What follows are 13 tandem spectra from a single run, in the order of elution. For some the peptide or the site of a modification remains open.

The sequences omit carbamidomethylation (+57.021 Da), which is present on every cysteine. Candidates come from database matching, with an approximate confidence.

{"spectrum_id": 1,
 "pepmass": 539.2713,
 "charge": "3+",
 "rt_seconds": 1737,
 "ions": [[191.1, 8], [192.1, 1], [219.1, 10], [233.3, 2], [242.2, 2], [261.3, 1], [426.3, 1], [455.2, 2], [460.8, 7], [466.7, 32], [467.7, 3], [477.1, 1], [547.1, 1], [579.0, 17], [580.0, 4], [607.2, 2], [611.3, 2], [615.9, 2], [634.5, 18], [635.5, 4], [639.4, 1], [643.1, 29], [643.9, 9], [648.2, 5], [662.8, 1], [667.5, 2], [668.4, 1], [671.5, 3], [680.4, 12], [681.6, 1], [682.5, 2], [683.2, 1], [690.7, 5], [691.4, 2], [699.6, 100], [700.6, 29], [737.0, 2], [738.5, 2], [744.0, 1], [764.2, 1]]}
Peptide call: AFIQTM[Oxidation]GISSSSDKK
Confidence: 0.99
Could also be: none close
Error: -0.2 ppm | Share of listed intensity explained: 64% | Bonds covered: 5 of 14
Assignments: 699.6 [y13++] | 466.7 [y13+++] | 643.1 [y12++] | 579.0 [y11++] | 680.4 [a6] | 219.1 [b2] | 191.1 [a2] | 671.5 [b13++] | 738.5 [y7]

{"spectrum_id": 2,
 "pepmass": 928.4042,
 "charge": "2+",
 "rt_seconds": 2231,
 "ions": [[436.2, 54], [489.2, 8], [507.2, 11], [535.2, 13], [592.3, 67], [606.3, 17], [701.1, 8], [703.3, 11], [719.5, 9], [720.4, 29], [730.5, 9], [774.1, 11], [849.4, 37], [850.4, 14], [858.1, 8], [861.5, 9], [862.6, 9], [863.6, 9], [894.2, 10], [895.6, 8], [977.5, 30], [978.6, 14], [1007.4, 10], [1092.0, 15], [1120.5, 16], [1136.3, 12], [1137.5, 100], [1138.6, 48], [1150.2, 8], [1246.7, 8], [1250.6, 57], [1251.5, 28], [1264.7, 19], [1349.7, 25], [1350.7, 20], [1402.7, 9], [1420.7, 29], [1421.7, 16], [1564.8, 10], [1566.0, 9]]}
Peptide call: MCSQVLCQEQGVCTR
Confidence: 0.90
Could also be: none close
Error: +5.0 ppm | Share of listed intensity explained: 86% | Bonds covered: 10 of 14
Assignments: 1137.5 [y9] | 592.3 [y5] | 1250.6 [y10] | 436.2 [y3] | 1138.6 [y9 isotope] | 849.4 [y7] | 977.5 [y8] | 1420.7 [b12] | 720.4 [y6] | 1251.5 [y10 isotope] | 1349.7 [y11] | 1350.7 [y11 isotope] | 606.3 [b5] | 1421.7 [b12 isotope] | 1120.5 [y9-NH3] | 850.4 [y7 isotope] | 978.6 [y8 isotope] | 535.2 [y4] | 507.2 [b4] | 703.3 [y6-NH3] | 774.1 [y13-H2O++] | 1007.4 [b8] | 1564.8 [y13] | 1566.0 [y13 isotope] | 719.5 [b6] | 730.5 [y12-H2O++] | 1402.7 [b12-H2O] | 861.5 [b7-H2O] | 489.2 [b4-H2O]

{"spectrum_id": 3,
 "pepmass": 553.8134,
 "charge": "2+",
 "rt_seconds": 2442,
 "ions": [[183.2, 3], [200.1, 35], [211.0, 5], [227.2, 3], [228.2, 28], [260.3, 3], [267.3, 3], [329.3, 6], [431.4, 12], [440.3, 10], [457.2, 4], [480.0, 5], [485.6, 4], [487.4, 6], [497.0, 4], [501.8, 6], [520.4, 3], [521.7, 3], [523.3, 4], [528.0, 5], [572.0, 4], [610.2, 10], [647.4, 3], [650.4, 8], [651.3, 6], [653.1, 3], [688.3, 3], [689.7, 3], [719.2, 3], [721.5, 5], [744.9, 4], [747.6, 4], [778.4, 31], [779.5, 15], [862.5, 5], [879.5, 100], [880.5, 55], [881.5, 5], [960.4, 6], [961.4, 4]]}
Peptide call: NITGAYQVIK
Confidence: 0.99
Could also be: none close
Error: -0.8 ppm | Share of listed intensity explained: 78% | Bonds covered: 8 of 9
Assignments: 879.5 [y8] | 880.5 [y8 isotope] | 200.1 [a2] | 778.4 [y7] | 228.2 [b2] | 779.5 [y7 isotope] | 431.4 [y8-H2O++] | 440.3 [b5-NH3 or y8++] | 650.4 [y5] | 960.4 [b9] | 487.4 [y4] | 329.3 [b3] | 721.5 [y6] | 862.5 [y8-NH3] | 497.0 [y9++] | 457.2 [b5] | 961.4 [b9 isotope] | 260.3 [y2]

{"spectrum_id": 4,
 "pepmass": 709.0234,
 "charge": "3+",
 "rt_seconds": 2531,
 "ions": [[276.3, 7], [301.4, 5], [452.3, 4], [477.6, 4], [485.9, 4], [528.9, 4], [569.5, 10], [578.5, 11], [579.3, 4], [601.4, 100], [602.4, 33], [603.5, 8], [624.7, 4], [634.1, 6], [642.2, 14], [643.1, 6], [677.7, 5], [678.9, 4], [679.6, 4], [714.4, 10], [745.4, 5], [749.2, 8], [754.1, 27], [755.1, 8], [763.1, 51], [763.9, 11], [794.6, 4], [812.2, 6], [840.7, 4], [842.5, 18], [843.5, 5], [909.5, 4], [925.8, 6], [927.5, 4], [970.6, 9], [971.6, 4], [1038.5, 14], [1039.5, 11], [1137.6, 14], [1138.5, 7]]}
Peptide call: EPSRPSASDEVQQIPLDTR
Confidence: 0.90
Could also be: none close
Error: +1.7 ppm | Share of listed intensity explained: 79% | Bonds covered: 7 of 18
Assignments: 601.4 [y5] | 763.1 [b14++] | 602.4 [y5 isotope] | 754.1 [b14-H2O++] | 842.5 [y7] | 1038.5 [b10-H2O] | 642.2 [b12++] | 1137.6 [b11-H2O] | 578.5 [b11++] | 1039.5 [b10-H2O isotope] | 569.5 [b11-H2O++] | 714.4 [y6] | 970.6 [y8] | 276.3 [y2] | 925.8 [b17++] | 301.4 [y5++] | 843.5 [y7 isotope] | 528.9 [b10++] | 909.5 [b9-H2O] | 452.3 [b4-H2O] | 485.9 [y8++] | 971.6 [y8 isotope] | 927.5 [b9]

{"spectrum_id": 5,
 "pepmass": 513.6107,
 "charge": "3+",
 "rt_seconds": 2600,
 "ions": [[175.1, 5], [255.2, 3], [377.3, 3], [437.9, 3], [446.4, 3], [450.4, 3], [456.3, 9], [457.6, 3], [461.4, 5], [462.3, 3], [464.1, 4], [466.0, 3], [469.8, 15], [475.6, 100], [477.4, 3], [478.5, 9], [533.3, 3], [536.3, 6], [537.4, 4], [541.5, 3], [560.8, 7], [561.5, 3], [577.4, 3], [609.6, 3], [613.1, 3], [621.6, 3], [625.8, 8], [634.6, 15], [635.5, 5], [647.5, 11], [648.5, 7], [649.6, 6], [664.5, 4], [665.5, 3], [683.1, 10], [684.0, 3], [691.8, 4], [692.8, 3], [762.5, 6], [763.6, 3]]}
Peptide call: DRFTQNLSVFRR
Confidence: 0.99
Could also be: none close
Error: -0.7 ppm | Share of listed intensity explained: 59% | Bonds covered: 8 of 11
Assignments: 475.6 [y11+++] | 634.6 [y10++] | 647.5 [y5-NH3] | 683.1 [b11++] | 478.5 [y3] | 625.8 [y10-H2O++] | 762.5 [b6] | 664.5 [y5] | 763.6 [b6 isotope] | 446.4 [y7++] | 577.4 [y4] | 255.2 [b2-NH3]

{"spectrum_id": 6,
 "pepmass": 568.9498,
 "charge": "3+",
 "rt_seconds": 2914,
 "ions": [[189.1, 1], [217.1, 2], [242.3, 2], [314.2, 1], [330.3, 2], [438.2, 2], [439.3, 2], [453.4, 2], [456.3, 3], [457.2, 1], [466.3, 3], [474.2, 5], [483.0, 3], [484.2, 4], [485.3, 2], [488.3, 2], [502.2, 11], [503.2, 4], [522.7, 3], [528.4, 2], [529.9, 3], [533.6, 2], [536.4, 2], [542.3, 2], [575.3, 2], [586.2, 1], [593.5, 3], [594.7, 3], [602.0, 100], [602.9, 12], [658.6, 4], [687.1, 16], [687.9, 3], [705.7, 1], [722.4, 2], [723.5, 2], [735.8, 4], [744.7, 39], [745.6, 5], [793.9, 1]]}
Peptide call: unidentified

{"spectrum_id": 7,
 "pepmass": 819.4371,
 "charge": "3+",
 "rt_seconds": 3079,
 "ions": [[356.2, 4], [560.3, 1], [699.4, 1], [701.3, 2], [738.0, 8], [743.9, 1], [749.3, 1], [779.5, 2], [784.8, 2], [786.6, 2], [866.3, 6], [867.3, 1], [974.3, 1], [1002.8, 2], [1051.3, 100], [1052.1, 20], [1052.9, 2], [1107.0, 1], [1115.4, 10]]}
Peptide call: NLQPGSEYAVTLVAVKGNQQSPR
Confidence: 0.90
Could also be: none close
Error: +3.1 ppm | Share of listed intensity explained: 81% | Bonds covered: 6 of 22
Assignments: 1051.3 [y20++] | 1115.4 [y21++] | 738.0 [y21-H2O+++] | 866.3 [y16++] | 356.2 [b3] | 1002.8 [y19++] | 786.6 [y7] | 784.8 [y15++] | 701.3 [y20+++]

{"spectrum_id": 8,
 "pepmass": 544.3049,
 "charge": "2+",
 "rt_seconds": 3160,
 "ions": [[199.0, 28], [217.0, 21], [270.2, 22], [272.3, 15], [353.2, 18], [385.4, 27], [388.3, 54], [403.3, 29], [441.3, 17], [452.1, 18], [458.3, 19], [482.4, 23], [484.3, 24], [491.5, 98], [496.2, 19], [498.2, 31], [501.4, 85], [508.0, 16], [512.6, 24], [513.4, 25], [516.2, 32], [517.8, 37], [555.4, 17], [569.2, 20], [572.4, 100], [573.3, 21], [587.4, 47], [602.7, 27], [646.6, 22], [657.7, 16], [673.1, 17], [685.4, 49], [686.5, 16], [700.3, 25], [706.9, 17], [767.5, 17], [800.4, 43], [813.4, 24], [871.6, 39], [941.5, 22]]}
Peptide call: DTADLALLQK
Confidence: 0.99
Could also be: none close
Error: +2.9 ppm | Share of listed intensity explained: 62% | Bonds covered: 8 of 9
Assignments: 572.4 [y5] | 501.4 [y4] | 388.3 [y3] | 685.4 [y6] | 587.4 [b6] | 800.4 [y7] | 871.6 [y8] | 516.2 [b5] | 498.2 [b5-H2O] | 403.3 [b4] | 199.0 [b2-H2O] | 700.3 [b7] | 813.4 [b8] | 484.3 [y4-NH3] | 270.2 [b3-H2O] | 941.5 [b9] | 217.0 [b2] | 573.3 [y5 isotope] | 569.2 [b6-H2O] | 555.4 [y5-NH3] | 686.5 [y6 isotope]

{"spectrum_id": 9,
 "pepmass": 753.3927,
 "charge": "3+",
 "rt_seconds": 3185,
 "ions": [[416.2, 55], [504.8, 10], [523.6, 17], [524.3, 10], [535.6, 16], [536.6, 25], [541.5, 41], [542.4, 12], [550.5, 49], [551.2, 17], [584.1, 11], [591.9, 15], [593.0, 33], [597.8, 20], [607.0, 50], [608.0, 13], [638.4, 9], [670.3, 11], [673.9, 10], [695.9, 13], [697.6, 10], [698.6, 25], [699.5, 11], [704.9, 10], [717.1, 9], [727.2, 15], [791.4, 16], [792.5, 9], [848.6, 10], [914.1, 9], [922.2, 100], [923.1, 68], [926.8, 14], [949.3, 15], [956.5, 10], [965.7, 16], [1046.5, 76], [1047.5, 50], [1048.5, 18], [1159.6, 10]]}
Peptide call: RRPSAFPLSSLPTGPYDSPGR
Confidence: 0.90
Could also be: none close
Error: -1.8 ppm | Share of listed intensity explained: 58% | Bonds covered: 7 of 20
Assignments: 922.2 [b17++] | 1046.5 [y10] | 416.2 [y4] | 1047.5 [y10 isotope] | 607.0 [b11++] | 550.5 [b10++] | 541.5 [b10-H2O++] | 597.8 [b11-H2O++] | 523.6 [y10++] | 791.4 [y7] | 965.7 [b18++] | 949.3 [y9] | 1159.6 [y11] | 848.6 [y8] | 956.5 [b18-H2O++] | 792.5 [y7 isotope]

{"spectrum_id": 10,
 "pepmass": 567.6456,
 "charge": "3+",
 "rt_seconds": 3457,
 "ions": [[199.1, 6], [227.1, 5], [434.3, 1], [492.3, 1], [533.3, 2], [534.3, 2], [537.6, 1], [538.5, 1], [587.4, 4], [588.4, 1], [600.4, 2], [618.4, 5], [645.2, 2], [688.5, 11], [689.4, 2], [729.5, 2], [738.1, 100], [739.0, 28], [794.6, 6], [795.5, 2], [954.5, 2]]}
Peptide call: IIVSDVHGFGEISSLK
Confidence: 0.90
Could also be: none close
Error: +0.3 ppm | Share of listed intensity explained: 71% | Bonds covered: 4 of 15
Assignments: 738.1 [y14++] | 688.5 [y13++] | 199.1 [a2] | 794.6 [y15++] | 227.1 [b2] | 587.4 [y11++]

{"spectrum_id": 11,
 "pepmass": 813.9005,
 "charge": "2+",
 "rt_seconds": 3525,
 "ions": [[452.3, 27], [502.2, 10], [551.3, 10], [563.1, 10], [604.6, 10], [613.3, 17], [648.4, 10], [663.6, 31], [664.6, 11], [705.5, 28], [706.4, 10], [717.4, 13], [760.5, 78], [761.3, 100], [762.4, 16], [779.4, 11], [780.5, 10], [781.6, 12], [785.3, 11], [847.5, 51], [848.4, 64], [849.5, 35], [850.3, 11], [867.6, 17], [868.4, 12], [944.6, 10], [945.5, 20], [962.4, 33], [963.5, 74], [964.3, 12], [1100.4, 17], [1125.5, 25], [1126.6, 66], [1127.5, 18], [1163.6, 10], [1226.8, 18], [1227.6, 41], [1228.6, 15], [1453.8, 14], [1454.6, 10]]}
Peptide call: LSSLTYDSPPDYLR
Confidence: 0.90
Could also be: none close
Error: -4.5 ppm | Share of listed intensity explained: 32% | Bonds covered: 6 of 13
Assignments: 760.5 [y6] | 847.5 [y7] | 962.4 [y8] | 663.6 [y5] | 1125.5 [y9] | 945.5 [y8-NH3] | 1226.8 [y10] | 867.6 [b8] | 868.4 [b8 isotope] | 664.6 [y5 isotope] | 944.6 [y8-H2O] | 502.2 [b5]

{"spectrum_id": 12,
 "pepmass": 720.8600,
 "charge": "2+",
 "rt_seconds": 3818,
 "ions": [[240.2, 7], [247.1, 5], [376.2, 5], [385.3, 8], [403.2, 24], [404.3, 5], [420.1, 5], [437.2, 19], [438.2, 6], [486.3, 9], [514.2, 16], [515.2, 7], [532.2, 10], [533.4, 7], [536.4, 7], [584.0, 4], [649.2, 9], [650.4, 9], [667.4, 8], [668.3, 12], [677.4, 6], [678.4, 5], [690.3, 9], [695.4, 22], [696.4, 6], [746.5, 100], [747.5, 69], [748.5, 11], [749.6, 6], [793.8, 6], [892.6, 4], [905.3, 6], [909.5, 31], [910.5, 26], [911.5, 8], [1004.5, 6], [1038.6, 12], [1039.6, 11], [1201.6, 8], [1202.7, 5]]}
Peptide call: [Gln->pyro-Glu]-QKYEYPLVFDR
Confidence: 0.99
Could also be: none close
Error: -2.1 ppm | Share of listed intensity explained: 59% | Bonds covered: 6 of 10
Assignments: 746.5 [y6] | 909.5 [y7] | 403.2 [b3] | 695.4 [b5] | 437.2 [y3] | 514.2 [b4-H2O] | 1038.6 [y8] | 532.2 [b4] | 667.4 [a5] | 1201.6 [y9] | 385.3 [b3-H2O] | 240.2 [b2] | 536.4 [y4] | 905.3 [b7] | 438.2 [y3 isotope] | 1004.5 [b8] | 677.4 [b5-H2O] | 696.4 [b5 isotope] | 404.3 [b3 isotope] | 1202.7 [y9 isotope] | 892.6 [y7-NH3]

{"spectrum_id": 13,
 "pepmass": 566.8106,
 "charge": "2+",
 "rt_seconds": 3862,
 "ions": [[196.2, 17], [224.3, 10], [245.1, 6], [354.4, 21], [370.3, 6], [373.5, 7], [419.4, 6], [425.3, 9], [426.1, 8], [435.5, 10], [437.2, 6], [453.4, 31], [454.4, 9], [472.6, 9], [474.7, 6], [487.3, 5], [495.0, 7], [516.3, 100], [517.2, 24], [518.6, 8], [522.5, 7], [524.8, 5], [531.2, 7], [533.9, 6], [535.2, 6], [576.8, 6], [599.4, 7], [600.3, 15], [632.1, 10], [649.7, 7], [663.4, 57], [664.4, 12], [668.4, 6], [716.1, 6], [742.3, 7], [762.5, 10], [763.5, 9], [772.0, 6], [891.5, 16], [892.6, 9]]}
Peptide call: QIEVFPPFR
Confidence: 0.99
Could also be: none close
Error: -0.9 ppm | Share of listed intensity explained: 63% | Bonds covered: 5 of 8
Assignments: 516.3 [y4] | 663.4 [y5] | 453.4 [b4-NH3] | 517.2 [y4 isotope] | 354.4 [b3-NH3] | 891.5 [y7] | 600.3 [b5-NH3] | 664.4 [y5 isotope] | 762.5 [y6] | 224.3 [b2-H2O] | 892.6 [y7 isotope] | 454.4 [b4-NH3 isotope] | 599.4 [b5-H2O] | 419.4 [y3]

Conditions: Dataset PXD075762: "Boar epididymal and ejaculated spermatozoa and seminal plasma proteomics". This one is from Sus scrofa domesticus. Conditions of this sample: strain: Pietrain; material: ejaculated spermatozoa; health: mature fertile; fraction: gel band 3; extract: SDS extraction, SDS-PAGE in-gel tryptic digest. The protein sample was treated with trypsin for digestion. The instrument was LTQ Orbitrap Velos, and the fragmentation method was CID. Fragment masses are of low resolution, good to about 0.5 m/z.